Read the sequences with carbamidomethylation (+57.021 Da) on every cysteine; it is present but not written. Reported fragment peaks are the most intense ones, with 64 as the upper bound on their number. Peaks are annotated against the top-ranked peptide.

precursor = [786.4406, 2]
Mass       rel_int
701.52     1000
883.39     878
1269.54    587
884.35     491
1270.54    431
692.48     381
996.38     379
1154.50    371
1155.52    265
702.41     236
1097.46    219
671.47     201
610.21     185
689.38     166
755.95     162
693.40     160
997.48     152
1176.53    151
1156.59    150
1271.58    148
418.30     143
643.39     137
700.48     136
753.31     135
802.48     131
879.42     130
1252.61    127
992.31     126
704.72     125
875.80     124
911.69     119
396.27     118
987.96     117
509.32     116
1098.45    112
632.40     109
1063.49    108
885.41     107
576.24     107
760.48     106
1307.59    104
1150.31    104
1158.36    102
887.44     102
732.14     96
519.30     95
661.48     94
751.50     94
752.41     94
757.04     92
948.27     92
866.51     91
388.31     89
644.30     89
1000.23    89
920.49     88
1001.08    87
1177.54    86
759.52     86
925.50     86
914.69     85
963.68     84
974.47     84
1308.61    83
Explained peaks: {"y4": 509.32, "y5": 610.21, "y7": 883.39, "y8": 996.38, "y9": 1097.46, "y10": 1154.50, "y11": 1269.54, "y12++": 701.52, "b4": 418.30, "b6": 576.24, "b7": 689.38, "b8": 802.48, "b10": 1063.49, "b11": 1176.53, "b12": 1307.59, "y12-H2O++": 692.48, "y7 isotope": 884.35, "y8 isotope": 997.48, "y9 isotope": 1098.45, "y10 isotope": 1155.52, "b11 isotope": 1177.54, "y11 isotope": 1270.54, "b12 isotope": 1308.61}
Potential peptides:
1. GLK[Label:2H(4)]DGTILCTLMNK[Label:2H(4)] [near certain, 99%]
Modified residues: a SILAC label on K3 and a SILAC label on K14 | Monoisotopic mass: 1570.8662 Da | Precursor mass error: +0.3 ppm | Backbone bonds with an ion: 11 of 13 | Organism: Homo sapiens | Neutral mass: 1570.867 Da | Order not fixed by the main ion series: G1-L2, N13-K14

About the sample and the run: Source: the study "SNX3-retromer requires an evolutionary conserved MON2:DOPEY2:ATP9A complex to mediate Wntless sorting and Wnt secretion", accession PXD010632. The sample comes from Homo sapiens. Recorded for this sample: strain: RPE-1; material: cell lysate; extract: GFP nanotrap immunoprecipitation; silac channels: GFP (light), GFP-SNX3 (medium), GFP-SNX12 (heavy). The enzyme used for digestion was trypsin. For these measurements the instrument was LTQ Orbitrap Velos and fragmentation was done by CID. MS2 resolution: low (0.5 m/z tolerance).